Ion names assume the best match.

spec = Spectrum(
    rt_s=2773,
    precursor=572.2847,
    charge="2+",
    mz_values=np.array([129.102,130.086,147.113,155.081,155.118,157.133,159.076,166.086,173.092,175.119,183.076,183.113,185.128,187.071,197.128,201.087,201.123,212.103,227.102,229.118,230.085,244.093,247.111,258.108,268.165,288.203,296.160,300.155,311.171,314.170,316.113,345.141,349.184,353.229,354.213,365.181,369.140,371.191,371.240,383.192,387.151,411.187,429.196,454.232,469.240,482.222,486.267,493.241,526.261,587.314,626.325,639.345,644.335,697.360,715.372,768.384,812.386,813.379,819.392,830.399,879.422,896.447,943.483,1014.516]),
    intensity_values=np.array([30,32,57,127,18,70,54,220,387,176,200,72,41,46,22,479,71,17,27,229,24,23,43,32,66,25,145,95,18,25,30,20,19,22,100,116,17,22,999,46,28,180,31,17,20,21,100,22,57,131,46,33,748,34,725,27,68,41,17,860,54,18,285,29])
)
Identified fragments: 175.119 is y1 +R; 371.240 is y3 +PV; 486.267 is y4 +D; 587.314 is y5 +T; 644.335 is y6 +G; 715.372 is y7 +A; 830.399 is y8 +D; 943.483 is y9 +L; 1014.516 is y10 +A; 201.087 is b2 +EA; 314.170 is b3 +L; 429.196 is b4 +D; 353.229 is y3-H2O; 354.213 is y3-NH3; 469.240 is y4-NH3; 626.325 is y6-H2O; 697.360 is y7-H2O; 349.184 is y7-H2O++; 812.386 is y8-H2O; 813.379 is y8-NH3; 183.076 is b2-H2O; 296.160 is b3-H2O; 411.187 is b4-H2O; 482.222 is b5-H2O; 173.092 is a2; 157.133 is AL-CO internal; 159.076 is GT internal; 185.128 is AL internal; 187.071 is DA internal; 197.128 is PV internal; 201.123 is LD-CO internal; 229.118 is LD internal; 244.093 is DAG internal; 300.155 is ALD internal; 345.141 is DAGT internal; 371.191 is ALDA internal
Best hit: EALDAGTDPVR
How sure: confident, 99%
PTMs: none | Calculated monoisotopic mass: 1142.5568 Da | Error: -1.7 ppm | Share of listed intensity explained: 84% | Bond coverage: 9 of 10 | Protein: 3,4-dihydroxy-2-butanone kinase (AXG93_3415s1380, A0A176WEB1) | Precursor neutral mass: 1142.555 Da | Order taken from the database: P9-V10

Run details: The sample originates from Marchantia polymorpha. Proteins were proteolysed with trypsin. Instrument = Orbitrap Exploris 480; fragmentation = HCD.